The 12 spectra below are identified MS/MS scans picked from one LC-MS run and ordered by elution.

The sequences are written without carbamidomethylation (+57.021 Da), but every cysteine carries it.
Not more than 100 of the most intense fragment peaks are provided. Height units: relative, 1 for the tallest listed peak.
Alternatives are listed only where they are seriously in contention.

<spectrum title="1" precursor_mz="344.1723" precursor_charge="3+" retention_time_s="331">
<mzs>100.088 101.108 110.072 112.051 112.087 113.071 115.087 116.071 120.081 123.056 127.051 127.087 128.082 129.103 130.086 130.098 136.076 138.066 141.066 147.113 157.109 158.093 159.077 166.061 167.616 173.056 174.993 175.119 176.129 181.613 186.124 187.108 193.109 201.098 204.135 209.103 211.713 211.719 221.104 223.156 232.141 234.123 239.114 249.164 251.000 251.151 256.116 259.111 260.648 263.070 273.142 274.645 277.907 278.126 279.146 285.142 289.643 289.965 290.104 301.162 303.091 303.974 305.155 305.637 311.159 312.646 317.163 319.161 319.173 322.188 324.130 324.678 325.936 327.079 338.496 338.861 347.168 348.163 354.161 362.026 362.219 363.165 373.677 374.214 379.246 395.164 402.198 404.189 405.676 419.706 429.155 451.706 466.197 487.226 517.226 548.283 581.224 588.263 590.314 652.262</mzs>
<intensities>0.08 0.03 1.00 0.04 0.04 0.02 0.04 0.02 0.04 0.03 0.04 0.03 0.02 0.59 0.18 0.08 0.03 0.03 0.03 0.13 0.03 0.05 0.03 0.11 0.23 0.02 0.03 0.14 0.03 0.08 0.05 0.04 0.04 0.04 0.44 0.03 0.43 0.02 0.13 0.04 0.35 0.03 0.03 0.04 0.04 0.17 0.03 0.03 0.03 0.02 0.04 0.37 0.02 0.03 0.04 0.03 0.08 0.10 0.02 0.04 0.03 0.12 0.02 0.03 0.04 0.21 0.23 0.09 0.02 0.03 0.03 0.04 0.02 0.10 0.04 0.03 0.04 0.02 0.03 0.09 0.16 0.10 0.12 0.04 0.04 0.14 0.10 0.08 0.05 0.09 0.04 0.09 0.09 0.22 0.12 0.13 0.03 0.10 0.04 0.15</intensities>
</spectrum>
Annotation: 147.11: y1 +K; 204.14: y2 +G; 319.16: y3 +D; 466.20: y4 +M[Oxidation]; 581.22: y5 +D; 652.26: y6 +A; 395.16: y7++ +H; 451.71: y8++ +I; 379.25: b3 +KIH; 129.10: y1-H2O; 130.09: y1-NH3; 186.12: y2-H2O; 187.11: y2-NH3; 402.20: y4-CH4SO; 517.23: y5-CH4SO; 588.26: y6-CH4SO; 363.17: y7-CH4SO++; 419.71: y8-CH4SO++; 362.22: b3-NH3; 181.61: b3-NH3++; 548.28: b5-NH3; 274.65: b5-NH3++; 348.16: b6-NH3++; 405.68: b7-NH3++; 101.11: a1; 338.50: precursor-NH3+++; 322.19: int(IHA); 324.13: int(HAD); 110.07: Imm-H
Proposed peptides:
#1 KIHADM[Oxidation]DGK (prob. 99%)
Mods: oxidation on M6 | Elemental formula: C42H71N13O15S | Monoisotopic mass: 1029.4913 Da | Mass error: +3.6 ppm | Intensity explained: 49% | Species: Mus musculus | Order not shown by the fragments: none

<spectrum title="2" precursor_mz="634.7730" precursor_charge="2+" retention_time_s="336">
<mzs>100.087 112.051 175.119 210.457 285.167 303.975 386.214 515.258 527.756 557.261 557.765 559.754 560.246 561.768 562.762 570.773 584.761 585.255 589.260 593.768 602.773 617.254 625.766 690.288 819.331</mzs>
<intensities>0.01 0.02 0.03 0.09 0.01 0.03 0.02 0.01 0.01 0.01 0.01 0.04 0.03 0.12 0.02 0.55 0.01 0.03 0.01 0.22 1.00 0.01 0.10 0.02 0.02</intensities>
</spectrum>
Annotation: 175.12: y1 +R; 285.17: b2 +QR; 690.29: b5 +EM[Oxidation]E; 819.33: b6 +E; 515.26: y4-CH4SO; 386.21: a3; 602.77: precursor-CH4SO++; 625.77: precursor-H2O++
Proposed peptides:
#1 QREM[Oxidation]EEQM[Oxidation]R (prob. 90%)
Mods: oxidation on M4 and oxidation on M8 | Elemental formula: C47H81N17O20S2 | Monoisotopic mass: 1267.5285 Da | Mass error: +2.3 ppm | Intensity explained: 49% | Species: Mus musculus | Order not shown by the fragments: Q1-R2, E3-E5, Q7-M8

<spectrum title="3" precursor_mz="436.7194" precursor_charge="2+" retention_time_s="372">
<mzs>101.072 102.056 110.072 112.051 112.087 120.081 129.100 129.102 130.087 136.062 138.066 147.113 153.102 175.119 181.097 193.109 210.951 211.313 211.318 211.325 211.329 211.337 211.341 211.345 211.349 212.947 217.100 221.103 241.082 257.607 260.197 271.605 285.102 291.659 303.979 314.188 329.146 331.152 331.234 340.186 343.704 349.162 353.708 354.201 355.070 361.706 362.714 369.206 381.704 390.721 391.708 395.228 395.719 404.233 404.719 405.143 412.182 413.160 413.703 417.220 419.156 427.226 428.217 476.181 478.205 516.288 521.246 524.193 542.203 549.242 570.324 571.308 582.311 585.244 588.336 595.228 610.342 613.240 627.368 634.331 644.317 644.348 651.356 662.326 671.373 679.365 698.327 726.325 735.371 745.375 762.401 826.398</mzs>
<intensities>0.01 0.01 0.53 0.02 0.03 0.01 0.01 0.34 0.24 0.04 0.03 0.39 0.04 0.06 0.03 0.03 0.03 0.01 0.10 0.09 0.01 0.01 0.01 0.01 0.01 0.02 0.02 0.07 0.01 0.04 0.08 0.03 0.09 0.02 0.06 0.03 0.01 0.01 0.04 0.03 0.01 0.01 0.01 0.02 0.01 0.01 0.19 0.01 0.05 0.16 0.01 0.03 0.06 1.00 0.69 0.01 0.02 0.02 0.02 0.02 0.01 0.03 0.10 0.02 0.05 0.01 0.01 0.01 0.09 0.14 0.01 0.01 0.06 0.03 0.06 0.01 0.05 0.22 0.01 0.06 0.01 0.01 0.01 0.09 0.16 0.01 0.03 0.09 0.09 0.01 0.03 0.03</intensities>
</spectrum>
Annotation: 147.11: y1 +K; 260.20: y2 +L; 331.23: y3 +A; 588.34: y5 +QE; 735.37: y6 +M[Oxidation]; 285.10: b2 +HM[Oxidation]; 413.16: b3 +Q; 542.20: b4 +E; 271.61: b4++; 613.24: b5 +A; 726.33: b6 +L; 129.10: y1-H2O; 130.09: y1-NH3; 570.32: y5-H2O; 571.31: y5-NH3; 671.37: y6-CH4SO; 221.10: b2-CH4SO; 349.16: b3-CH4SO; 478.21: b4-CH4SO; 524.19: b4-H2O; 549.24: b5-CH4SO; 595.23: b5-H2O; 662.33: b6-CH4SO; 585.24: a5; 698.33: a6; 404.72: precursor-CH4SO++; 329.15: int(QEA); 405.14: int(M[Oxidation]QE); 476.18: int(M[Oxidation]QEA); 101.07: Imm-Q; 102.06: Imm-E; 110.07: Imm-H
Proposed peptides:
#1 HM[Oxidation]QEALK (prob. 99%)
Mods: oxidation on M2 | Elemental formula: C36H61N11O12S | Monoisotopic mass: 871.4222 Da | Mass error: +2.4 ppm | Intensity explained: 56% | Species: Mus musculus | Order not shown by the fragments: none

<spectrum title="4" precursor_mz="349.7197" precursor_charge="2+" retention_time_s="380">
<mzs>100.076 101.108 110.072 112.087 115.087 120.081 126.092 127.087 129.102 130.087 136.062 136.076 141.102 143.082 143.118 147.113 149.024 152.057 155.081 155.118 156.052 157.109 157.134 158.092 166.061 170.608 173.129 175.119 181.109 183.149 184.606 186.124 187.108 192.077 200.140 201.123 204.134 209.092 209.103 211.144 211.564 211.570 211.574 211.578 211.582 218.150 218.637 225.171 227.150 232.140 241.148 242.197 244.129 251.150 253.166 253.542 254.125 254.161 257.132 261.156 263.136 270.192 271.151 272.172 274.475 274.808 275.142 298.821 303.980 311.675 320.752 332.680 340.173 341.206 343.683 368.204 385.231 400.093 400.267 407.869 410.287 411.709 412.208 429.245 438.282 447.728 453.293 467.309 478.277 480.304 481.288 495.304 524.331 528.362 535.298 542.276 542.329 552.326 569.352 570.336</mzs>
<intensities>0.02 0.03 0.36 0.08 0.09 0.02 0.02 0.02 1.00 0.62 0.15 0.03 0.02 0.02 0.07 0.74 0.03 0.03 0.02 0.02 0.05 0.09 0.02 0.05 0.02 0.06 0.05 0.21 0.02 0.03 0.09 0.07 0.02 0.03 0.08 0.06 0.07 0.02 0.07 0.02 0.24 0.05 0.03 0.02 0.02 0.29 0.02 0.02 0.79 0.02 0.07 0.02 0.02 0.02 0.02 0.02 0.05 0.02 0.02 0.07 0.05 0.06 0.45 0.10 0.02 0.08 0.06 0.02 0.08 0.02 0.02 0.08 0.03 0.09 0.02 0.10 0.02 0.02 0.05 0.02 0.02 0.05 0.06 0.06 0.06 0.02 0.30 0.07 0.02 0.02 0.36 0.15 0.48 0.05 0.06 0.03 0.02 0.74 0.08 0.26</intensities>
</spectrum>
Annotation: 147.11: y1 +K; 204.13: y2 +G; 261.16: y3 +G; 429.25: y5 +PA; 542.33: y6 +L; 270.19: b2 +RL; 438.28: b4 +PA; 495.30: b5 +G; 552.33: b6 +G; 129.10: y1-H2O; 130.09: y1-NH3; 186.12: y2-H2O; 187.11: y2-NH3; 244.13: y3-NH3; 253.17: b2-NH3; 478.28: b5-NH3; 535.30: b6-NH3; 242.20: a2; 410.29: a4; 467.31: a5; 524.33: a6; 341.21: precursor-NH3++; 101.11: Imm-K; 112.09: Imm-R-NH3
Proposed peptides:
#1 RLPAGGK (prob. 99%)
Mods: none | Elemental formula: C30H55N11O8 | Monoisotopic mass: 697.4235 Da | Mass error: +1.9 ppm | Intensity explained: 43% | Order not shown by the fragments: P3-A4

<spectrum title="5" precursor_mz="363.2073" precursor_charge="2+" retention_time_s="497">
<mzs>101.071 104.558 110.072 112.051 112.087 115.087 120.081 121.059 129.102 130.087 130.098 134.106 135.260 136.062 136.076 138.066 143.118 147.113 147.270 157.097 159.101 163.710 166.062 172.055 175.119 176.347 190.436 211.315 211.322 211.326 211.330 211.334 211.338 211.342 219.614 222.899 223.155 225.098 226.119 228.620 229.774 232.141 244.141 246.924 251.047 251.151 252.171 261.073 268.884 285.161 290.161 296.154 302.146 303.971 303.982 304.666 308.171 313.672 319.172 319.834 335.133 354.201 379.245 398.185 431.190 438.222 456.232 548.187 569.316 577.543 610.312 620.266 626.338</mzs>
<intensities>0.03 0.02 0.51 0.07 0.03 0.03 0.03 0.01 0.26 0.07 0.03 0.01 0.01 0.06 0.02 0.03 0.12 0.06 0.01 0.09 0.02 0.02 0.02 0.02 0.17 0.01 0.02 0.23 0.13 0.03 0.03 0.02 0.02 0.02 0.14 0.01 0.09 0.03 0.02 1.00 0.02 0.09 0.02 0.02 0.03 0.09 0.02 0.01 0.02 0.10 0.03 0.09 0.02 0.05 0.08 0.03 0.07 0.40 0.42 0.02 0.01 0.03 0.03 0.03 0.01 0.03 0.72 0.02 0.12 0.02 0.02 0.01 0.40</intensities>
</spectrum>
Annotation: 175.12: y1 +R; 232.14: y2 +G; 319.17: y3 +S; 456.23: y4 +H; 228.62: y4++; 569.32: y5 +I; 285.16: y5++; 626.34: y6 +G; 313.67: y6++; 157.10: b2 +VG; 302.15: y3-NH3; 438.22: y4-H2O; 219.61: y4-H2O++; 304.67: y6-H2O++; 252.17: b3-H2O; 129.10: a2; 354.20: precursor-H2O++; 223.16: int(IH-CO); 225.10: int(HS); 251.15: int(IH); 308.17: int(GIH); 110.07: Imm-H; 112.09: Imm-R-NH3
Proposed peptides:
#1 VGIHSGR (prob. 99%)
Mods: none | Elemental formula: C30H52N12O9 | Monoisotopic mass: 724.3980 Da | Mass error: +2.8 ppm | Intensity explained: 73% | Order not shown by the fragments: none

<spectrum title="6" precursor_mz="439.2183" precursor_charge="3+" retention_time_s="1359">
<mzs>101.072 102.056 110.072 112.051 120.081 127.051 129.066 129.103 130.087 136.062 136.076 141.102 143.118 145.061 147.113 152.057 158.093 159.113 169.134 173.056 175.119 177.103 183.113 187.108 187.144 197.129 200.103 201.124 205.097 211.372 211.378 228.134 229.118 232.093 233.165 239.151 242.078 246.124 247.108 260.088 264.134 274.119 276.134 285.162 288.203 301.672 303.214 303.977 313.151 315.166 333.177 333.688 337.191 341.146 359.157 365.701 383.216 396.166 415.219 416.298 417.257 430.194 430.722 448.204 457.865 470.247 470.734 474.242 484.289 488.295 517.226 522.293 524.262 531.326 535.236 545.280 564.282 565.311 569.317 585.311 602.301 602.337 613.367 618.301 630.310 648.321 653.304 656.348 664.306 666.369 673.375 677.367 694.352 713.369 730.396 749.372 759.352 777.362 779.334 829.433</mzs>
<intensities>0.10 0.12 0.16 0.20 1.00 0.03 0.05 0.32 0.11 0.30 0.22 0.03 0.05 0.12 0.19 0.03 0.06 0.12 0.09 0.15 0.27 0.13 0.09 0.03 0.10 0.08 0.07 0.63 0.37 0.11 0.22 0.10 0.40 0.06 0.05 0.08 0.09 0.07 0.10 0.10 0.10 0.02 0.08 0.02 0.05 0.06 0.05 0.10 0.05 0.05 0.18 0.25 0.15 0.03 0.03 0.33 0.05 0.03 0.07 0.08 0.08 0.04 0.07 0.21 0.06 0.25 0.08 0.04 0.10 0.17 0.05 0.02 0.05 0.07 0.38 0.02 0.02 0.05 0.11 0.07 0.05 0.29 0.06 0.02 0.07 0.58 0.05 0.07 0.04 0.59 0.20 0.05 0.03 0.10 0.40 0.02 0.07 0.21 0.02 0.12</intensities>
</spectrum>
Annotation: 175.12: y1 +R; 383.22: y3 +HA; 470.25: y4 +S; 569.32: y5 +V; 285.16: y5++; 666.37: y6 +P; 333.69: y6++; 829.43: y7 +Y; 415.22: y7++; 173.06: b2 +DG; 260.09: b3 +S; 359.16: b4 +V; 158.09: y1-NH3; 470.73: y8-NH3++; 242.08: b3-H2O; 341.15: b4-H2O; 145.06: a2; 232.09: a3; 315.17: int(SVQ); 101.07: Imm-Q; 110.07: Imm-H; 136.08: Imm-Y
Proposed peptides:
#1 DGSVQYPVSHAR (prob. 99%)
Mods: none | Elemental formula: C56H86N18O19 | Monoisotopic mass: 1314.6317 Da | Mass error: +1.1 ppm | Intensity explained: 22% | Species: Mus musculus | Order not shown by the fragments: D1-G2, H10-A11

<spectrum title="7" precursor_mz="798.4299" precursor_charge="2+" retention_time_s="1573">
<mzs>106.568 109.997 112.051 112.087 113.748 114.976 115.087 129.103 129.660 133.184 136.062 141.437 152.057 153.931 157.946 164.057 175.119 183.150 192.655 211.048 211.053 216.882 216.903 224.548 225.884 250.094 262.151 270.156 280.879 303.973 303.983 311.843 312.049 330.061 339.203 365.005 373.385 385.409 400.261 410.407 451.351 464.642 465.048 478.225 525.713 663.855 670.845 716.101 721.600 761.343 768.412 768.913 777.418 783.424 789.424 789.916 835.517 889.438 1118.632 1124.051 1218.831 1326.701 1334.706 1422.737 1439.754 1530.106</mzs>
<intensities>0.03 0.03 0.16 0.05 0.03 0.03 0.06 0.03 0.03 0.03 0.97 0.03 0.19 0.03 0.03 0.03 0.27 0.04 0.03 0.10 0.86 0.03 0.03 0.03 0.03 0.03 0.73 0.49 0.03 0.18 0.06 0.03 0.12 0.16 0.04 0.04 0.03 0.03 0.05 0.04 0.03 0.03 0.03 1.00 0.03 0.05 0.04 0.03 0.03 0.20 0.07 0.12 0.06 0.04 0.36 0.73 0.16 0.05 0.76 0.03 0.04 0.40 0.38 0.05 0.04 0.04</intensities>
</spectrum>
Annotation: 175.12: y1 +R; 262.15: y2 +S; 478.23: y4 +SE; 761.34: y7 +PAD; 889.44: y8 +K; 1326.70: y12; 663.86: y12++; 270.16: b2 +[Acetyl]-AR; 835.52: b7; 1118.63: b10 +PAD; 1334.71: b12 +SE; 789.42: precursor-H2O++; 789.92: precursor-NH3++; 339.20: int(PIQ); 112.09: Imm-R-NH3
Proposed peptides:
#1 [Acetyl]-ARPIQVKPADSESR (prob. 90%)
Mods: acetylation on the N-terminus | Elemental formula: C67H114N22O23 | Monoisotopic mass: 1594.8427 Da | Mass error: +1.6 ppm | Intensity explained: 56% | Species: Mus musculus | Order not shown by the fragments: A1-R2, P3-V6, P8-D10, S11-E12

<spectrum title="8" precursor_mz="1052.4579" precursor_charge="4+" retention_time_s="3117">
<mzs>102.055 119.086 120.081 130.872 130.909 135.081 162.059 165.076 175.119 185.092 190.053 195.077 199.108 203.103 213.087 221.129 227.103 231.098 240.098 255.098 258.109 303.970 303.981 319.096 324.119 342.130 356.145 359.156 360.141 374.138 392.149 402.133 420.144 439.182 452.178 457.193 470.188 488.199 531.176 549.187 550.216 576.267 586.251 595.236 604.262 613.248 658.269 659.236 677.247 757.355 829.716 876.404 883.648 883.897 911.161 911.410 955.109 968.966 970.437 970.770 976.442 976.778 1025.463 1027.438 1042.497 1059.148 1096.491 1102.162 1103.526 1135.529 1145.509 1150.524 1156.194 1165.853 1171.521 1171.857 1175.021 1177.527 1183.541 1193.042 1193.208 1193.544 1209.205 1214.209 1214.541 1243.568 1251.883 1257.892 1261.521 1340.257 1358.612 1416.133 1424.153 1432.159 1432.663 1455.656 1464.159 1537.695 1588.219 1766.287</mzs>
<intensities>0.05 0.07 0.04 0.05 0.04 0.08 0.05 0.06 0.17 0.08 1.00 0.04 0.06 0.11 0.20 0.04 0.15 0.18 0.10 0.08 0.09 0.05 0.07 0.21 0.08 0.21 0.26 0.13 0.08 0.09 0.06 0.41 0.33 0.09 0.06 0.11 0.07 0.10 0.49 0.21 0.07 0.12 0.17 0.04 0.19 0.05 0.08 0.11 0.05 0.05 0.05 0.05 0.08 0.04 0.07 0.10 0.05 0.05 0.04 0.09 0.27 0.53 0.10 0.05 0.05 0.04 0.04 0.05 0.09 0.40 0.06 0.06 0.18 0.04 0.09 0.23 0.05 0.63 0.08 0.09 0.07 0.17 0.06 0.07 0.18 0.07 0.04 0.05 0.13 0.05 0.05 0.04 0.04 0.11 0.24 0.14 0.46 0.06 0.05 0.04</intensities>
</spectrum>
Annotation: 175.12: y1 +R; 1183.54: y9; 876.40: y14++; 1193.04: y20++; 1243.57: y21++ +T; 1358.61: y23++ +TE; 1464.16: y25++ +PN; 976.44: y25+++; 1537.70: y26++ +F; 1025.46: y26+++; 1588.22: y27++ +T; 1059.15: y27+++; 1102.16: y28+++ +E; 1177.53: y30+++ +PE; 190.05: b1 +[Acetyl]-M[Oxidation]; 319.10: b2 +E; 420.14: b3 +T; 549.19: b4 +E; 677.25: b5 +Q; 1432.16: y25-CH4SO++; 1455.66: y25-NH3++; 402.13: b3-H2O; 531.18: b4-H2O; 659.24: b5-H2O; 162.06: a1; 392.15: a3; 199.11: int(PE-CO); 203.10: int(ET-CO); 213.09: int(ET-H2O); 227.10: int(PE); 231.10: int(ET); 258.11: int(EQ); 102.06: Imm-E; 120.08: Imm-F; 976.78: y25+++ isotope; 1193.54: y20++ isotope; 1432.66: y25-CH4SO++ isotope
Proposed peptides:
#1 [Acetyl]-M[Oxidation]ETEQPEETFPNTETNGEFGERPAEDM[Oxidation]EEEQAFKR (prob. 90%)
Mods: acetylation on the N-terminus, oxidation on M1 and oxidation on M27 | Elemental formula: C175H260N46O71S2 | Monoisotopic mass: 4205.7590 Da | Mass error: +10.3 ppm | Intensity explained: 57% | Species: Mus musculus | Order not shown by the fragments: P6-E7, P11-N12, T13-E14, N16-E21, R22-D26, M27-K34

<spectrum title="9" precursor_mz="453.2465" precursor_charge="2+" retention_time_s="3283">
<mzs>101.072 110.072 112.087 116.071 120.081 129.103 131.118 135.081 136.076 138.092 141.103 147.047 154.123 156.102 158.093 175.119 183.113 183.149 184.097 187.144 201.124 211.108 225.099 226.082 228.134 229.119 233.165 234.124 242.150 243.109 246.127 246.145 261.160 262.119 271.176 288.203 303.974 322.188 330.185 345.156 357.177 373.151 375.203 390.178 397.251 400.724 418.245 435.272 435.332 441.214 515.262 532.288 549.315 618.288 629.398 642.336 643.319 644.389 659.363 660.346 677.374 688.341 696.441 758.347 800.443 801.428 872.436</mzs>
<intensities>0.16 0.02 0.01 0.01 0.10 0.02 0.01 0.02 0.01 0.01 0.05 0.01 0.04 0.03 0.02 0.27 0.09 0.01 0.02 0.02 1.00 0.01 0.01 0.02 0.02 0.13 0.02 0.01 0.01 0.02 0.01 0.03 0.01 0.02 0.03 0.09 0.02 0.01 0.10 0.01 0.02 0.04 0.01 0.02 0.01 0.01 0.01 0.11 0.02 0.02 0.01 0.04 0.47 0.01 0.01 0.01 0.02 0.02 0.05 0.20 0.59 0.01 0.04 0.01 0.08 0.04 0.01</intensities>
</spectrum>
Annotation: 175.12: y1 +R; 288.20: y2 +L; 435.27: y3 +F; 549.32: y4 +N; 677.37: y5 +Q; 229.12: b2 +DL; 357.18: b3 +Q; 618.29: b5 +NF; 158.09: y1-NH3; 271.18: y2-NH3; 418.25: y3-NH3; 532.29: y4-NH3; 660.35: y5-NH3; 211.11: b2-H2O; 201.12: a2; 233.17: int(FL-CO); 234.12: int(NF-CO); 242.15: int(LQ); 243.11: int(QN); 261.16: int(FL); 262.12: int(NF); 375.20: int(NFL); 390.18: int(QNF); 101.07: Imm-Q; 112.09: Imm-R-NH3; 120.08: Imm-F
Proposed peptides:
#1 DLQNFLR (prob. 99%)
Mods: none | Elemental formula: C40H64N12O12 | Monoisotopic mass: 904.4767 Da | Mass error: +2.0 ppm | Intensity explained: 77% | Order not shown by the fragments: D1-L2

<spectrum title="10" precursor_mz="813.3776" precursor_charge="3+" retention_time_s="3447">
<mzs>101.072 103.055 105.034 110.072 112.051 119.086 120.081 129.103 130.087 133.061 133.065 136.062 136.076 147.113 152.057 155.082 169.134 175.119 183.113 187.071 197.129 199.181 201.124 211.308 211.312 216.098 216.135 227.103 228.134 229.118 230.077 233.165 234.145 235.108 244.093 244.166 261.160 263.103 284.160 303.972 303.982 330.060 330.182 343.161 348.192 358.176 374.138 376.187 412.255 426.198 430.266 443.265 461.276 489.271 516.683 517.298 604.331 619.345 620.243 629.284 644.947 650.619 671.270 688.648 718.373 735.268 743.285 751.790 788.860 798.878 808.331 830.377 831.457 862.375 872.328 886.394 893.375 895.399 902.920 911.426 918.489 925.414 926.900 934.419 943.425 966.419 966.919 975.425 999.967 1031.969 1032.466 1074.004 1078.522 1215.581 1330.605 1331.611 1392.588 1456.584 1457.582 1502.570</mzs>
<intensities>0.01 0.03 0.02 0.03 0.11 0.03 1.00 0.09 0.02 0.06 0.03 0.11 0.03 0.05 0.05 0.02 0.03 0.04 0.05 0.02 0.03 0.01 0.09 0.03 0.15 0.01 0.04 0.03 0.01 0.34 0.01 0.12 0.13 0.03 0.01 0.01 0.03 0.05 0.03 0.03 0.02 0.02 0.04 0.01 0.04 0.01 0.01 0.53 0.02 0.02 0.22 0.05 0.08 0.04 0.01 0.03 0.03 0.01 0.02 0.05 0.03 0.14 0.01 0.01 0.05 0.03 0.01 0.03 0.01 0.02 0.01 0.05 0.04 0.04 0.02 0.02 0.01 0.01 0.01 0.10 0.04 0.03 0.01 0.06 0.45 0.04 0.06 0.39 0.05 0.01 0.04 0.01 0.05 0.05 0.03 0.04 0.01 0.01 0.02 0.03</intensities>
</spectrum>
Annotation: 147.11: y1 +K; 234.15: y2 +S; 430.27: y4 +PV; 517.30: y5 +S; 604.33: y6 +S; 718.37: y7 +N; 831.46: y8 +L; 918.49: y9 +S; 1078.52: y10 +C; 1215.58: y11 +H; 1330.61: y12 +D; 788.86: y14++ +M[Oxidation]V; 862.38: y15++ +M[Oxidation]; 926.90: y16++ +E; 975.43: y17++ +P; 1031.97: y18++ +L; 229.12: b2 +LD; 376.19: b3 +F; 489.27: b4 +L; 129.10: y1-H2O; 130.09: y1-NH3; 216.14: y2-H2O; 412.26: y4-H2O; 830.38: y15-CH4SO++; 943.43: y17-CH4SO++; 966.42: y17-H2O++; 966.92: y17-NH3++; 999.97: y18-CH4SO++; 358.18: b3-H2O; 201.12: a2; 348.19: a3; 461.28: a4; 169.13: int(PV-CO); 197.13: int(PV); 227.10: int(PE); 228.13: int(LN); 233.17: int(FL-CO); 235.11: int(DF-CO); 261.16: int(FL); 263.10: int(DF); 284.16: int(SPV); 374.14: int(PEM[Oxidation]); 620.24: int(PEM[Oxidation]M[Oxidation]V); 735.27: int(PEM[Oxidation]M[Oxidation]VD); 110.07: Imm-H; 120.08: Imm-F; 1331.61: y12 isotope
Proposed peptides:
#1 LDFLPEM[Oxidation]M[Oxidation]VDHCSLNSSPVSK (prob. 99%)
Mods: oxidation on M7 and oxidation on M8 | Elemental formula: C103H164N26O36S3 | Monoisotopic mass: 2437.0964 Da | Mass error: +6.0 ppm | Intensity explained: 72% | Species: Mus musculus | Order not shown by the fragments: L1-D2, M8-V9, P18-V19

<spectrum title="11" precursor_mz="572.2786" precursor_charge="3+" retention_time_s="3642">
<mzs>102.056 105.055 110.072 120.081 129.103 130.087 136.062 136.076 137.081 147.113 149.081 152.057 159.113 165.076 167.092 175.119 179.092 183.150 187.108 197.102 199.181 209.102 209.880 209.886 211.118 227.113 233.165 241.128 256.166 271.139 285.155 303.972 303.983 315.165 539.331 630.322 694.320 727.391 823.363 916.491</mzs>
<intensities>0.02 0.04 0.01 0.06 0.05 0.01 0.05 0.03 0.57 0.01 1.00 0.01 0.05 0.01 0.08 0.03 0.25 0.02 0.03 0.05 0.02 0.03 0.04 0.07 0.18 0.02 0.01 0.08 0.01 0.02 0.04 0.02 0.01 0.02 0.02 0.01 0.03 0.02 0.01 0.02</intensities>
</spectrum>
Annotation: 175.12: y1 +R; 694.32: y6; 823.36: y7 +E; 187.11: b2 +SV; 630.32: y6-CH4SO; 159.11: a2; 102.06: Imm-E; 136.08: Imm-Y
Proposed peptides:
#1 SVLAALYSSEGSVM[Oxidation]ER (prob. 90%)
Mods: oxidation on M14 | Elemental formula: C72H119N19O27S | Monoisotopic mass: 1713.8244 Da | Mass error: -6.0 ppm | Intensity explained: 7% | Order not shown by the fragments: S1-V2, L3-S9, G11-E15

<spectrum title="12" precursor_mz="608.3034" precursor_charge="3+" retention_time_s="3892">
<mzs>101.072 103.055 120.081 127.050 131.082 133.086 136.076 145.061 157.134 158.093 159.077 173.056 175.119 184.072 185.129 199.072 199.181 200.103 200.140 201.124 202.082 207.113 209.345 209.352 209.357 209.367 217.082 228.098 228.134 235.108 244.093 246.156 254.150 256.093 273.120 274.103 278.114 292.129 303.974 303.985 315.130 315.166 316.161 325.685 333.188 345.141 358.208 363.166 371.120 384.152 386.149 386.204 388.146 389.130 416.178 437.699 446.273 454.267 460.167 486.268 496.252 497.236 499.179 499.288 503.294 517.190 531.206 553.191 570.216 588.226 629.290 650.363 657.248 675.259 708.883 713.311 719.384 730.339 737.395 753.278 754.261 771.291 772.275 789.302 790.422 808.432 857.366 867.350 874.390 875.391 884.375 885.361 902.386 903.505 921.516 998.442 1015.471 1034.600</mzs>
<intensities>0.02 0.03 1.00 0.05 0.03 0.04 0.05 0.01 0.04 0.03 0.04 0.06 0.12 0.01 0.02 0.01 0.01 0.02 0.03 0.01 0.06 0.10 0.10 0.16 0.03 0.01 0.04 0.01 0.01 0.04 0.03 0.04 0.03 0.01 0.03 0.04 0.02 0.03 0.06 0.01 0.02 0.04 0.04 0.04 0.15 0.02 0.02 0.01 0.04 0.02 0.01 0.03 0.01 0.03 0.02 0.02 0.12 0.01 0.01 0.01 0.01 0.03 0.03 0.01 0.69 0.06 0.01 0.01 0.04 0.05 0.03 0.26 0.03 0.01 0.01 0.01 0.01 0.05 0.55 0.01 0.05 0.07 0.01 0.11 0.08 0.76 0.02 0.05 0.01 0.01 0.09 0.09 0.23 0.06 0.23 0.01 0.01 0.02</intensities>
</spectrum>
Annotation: 175.12: y1 +R; 246.16: y2 +A; 333.19: y3 +S; 446.27: y4 +L; 503.29: y5 +G; 650.36: y6 +F; 325.69: y6++; 737.40: y7 +S; 808.43: y8 +A; 921.52: y9 +L; 1034.60: y10 +I; 173.06: b2 +GD; 274.10: b3 +T; 389.13: b4 +D; 517.19: b5 +Q; 588.23: b6 +A; 675.26: b7 +S; 789.30: b8 +N; 902.39: b9 +I; 1015.47: b10 +L; 158.09: y1-NH3; 316.16: y3-NH3; 486.27: y5-NH3; 719.38: y7-H2O; 790.42: y8-H2O; 903.51: y9-H2O; 708.88: y14-H2O++; 256.09: b3-H2O; 371.12: b4-H2O; 499.18: b5-H2O; 570.22: b6-H2O; 657.25: b7-H2O; 771.29: b8-H2O; 772.28: b8-NH3; 884.38: b9-H2O; 885.36: b9-NH3; 998.44: b10-NH3; 145.06: a2; 874.39: a9; 131.08: int(AS-CO); 157.13: int(LA-CO); 159.08: int(AS); 184.07: int(SN-H2O); 185.13: int(LA); 199.07: int(DT-H2O); 200.10: int(QA); 200.14: int(NI-CO); 201.12: int(LS); 202.08: int(SN); 207.11: int(SF-CO); 217.08: int(DT); 228.13: int(NI); 235.11: int(SF); 244.09: int(DQ); 273.12: int(ASN); 292.13: int(SFG); 315.13: int(DQA); 315.17: int(SNI); 345.14: int(TDQ); 363.17: int(ASFG); 386.20: int(ASNI); 416.18: int(TDQA); 460.17: int(DTDQ); 101.07: Imm-Q; 120.08: Imm-F; 875.39: a9 isotope
Proposed peptides:
#1 GDTDQASNILASFGLSAR (prob. 99%)
Mods: none | Elemental formula: C76H123N23O29 | Monoisotopic mass: 1821.8857 Da | Mass error: +1.5 ppm | Intensity explained: 86% | Order not shown by the fragments: G1-D2

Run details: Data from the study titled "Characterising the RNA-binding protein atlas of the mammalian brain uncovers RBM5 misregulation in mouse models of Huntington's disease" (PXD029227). This one is from Mus musculus. The sample: material: brain hemisphere dissociated cells; genotype: wild type (R6/2 littermate); treatment: UV cross-linked (254 nm); extract: oligo(dT) pull-down of RNA-bound peptides; method: Q Exactive HF, C18 nanoLC, DDA. Protease for the digest: trypsin. Spectra were acquired by HCD fragmentation.